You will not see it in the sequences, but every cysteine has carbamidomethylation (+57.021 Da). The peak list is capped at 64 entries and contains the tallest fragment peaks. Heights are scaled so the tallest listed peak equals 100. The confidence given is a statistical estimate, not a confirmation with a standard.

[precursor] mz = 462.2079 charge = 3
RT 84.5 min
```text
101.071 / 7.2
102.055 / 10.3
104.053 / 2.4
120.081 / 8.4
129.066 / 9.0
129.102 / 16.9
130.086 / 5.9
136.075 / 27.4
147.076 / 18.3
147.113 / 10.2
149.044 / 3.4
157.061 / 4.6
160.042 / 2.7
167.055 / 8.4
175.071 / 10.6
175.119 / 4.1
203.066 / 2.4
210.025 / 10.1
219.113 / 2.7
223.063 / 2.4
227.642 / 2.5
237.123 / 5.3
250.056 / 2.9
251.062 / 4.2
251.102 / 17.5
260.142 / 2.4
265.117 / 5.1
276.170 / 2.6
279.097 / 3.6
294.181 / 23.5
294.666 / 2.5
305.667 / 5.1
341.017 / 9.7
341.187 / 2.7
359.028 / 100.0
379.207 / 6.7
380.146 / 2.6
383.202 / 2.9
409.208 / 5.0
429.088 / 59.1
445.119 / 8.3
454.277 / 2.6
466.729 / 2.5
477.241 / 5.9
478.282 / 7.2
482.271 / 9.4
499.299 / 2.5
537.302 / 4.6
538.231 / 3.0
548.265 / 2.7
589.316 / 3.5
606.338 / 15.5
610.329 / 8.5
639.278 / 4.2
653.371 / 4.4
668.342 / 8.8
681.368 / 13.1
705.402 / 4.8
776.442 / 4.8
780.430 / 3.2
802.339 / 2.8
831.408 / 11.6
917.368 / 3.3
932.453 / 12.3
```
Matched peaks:
136.075	Y immonium
294.181	y(2)
147.076	a(2)
129.102	y(1)-H2O
932.453	y(7)
831.408	y(6)
175.071	b(2)
147.113	y(1)
668.342	y(5)
120.081	F immonium
130.086	y(1)-NH3
409.208	y(3)
157.061	b(2)-H2O
537.302	y(4)
538.231	internal-YMKD
548.265	y(8)^2+
380.146	internal-DYT
276.170	y(2)-H2O
466.729	y(7)^2+
104.053	M immonium
Likeliest peptide: SSDYTYMKDFK
Estimated confidence: confident
Could also be: nothing close
PTMs: none
Formula: C62H89N13O21S
Intensity explained: 32%
Bond coverage: 9 of 10
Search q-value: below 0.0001
Source protein: Larval serum protein 1 beta chain (Lsp1beta, P11996)
Location: 213-223
Species: Drosophila melanogaster
Another precursor seems to contribute: REPVQAVQVFGR/3 at m/z 462.59, with y(1) 175.119, y(3) 379.207, b(3) 383.202, b(4) 482.271, y(5) 606.338, b(5) 610.329, b(6) 681.368, y(6) 705.402, y(7) 776.442, b(7) 780.430

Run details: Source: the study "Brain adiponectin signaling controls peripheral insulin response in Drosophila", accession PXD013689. Sample source (organism): Drosophila melanogaster. Anti-Myc µMACS immunoprecipitation from whole larval lysate, SDS elution, trypsin digestion, nanoLC-MS/MS on EASY-nLC 1000 with Q Exactive Plus; Mascot/Proline identification, spectral-count quantification with an edgeR negative-binomial test. Sample details: material: whole larvae lysate; extract: anti-Myc immunoprecipitation. The protease here was trypsin.